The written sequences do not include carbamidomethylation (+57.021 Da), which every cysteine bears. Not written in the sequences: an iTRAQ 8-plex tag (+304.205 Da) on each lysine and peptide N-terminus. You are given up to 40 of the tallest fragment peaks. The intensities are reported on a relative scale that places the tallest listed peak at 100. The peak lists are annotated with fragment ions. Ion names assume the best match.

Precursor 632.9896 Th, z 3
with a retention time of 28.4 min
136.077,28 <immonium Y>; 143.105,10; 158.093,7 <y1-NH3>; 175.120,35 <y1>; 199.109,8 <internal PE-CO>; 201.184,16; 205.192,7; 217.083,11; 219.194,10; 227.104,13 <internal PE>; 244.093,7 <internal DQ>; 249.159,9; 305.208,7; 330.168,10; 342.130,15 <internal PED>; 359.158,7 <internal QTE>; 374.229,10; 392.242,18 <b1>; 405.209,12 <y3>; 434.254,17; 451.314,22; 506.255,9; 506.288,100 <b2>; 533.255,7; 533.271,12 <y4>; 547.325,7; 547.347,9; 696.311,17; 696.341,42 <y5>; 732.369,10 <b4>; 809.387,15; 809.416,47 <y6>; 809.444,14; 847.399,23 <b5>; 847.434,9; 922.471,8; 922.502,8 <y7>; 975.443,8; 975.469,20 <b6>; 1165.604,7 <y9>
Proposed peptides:
1. SNPEDQILYQTER, secure
Formula: C74[13C]7H129N22[15N]O29
Calculated mass: 1895.9532 Da
Error: -3.3 ppm
Intensity explained: 64%
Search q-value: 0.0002
Observed mass: 1895.947 Da
Residues the ladder does not order: P3-E4, T11-E12

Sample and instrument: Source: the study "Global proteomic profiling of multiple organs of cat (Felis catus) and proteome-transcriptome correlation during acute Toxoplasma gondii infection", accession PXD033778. Sample source (organism): Felis catus. Conditions of this sample: time: 7 days post-infection. Enzyme used for proteolysis: trypsin. The mass spectrometer was TripleTOF 5600.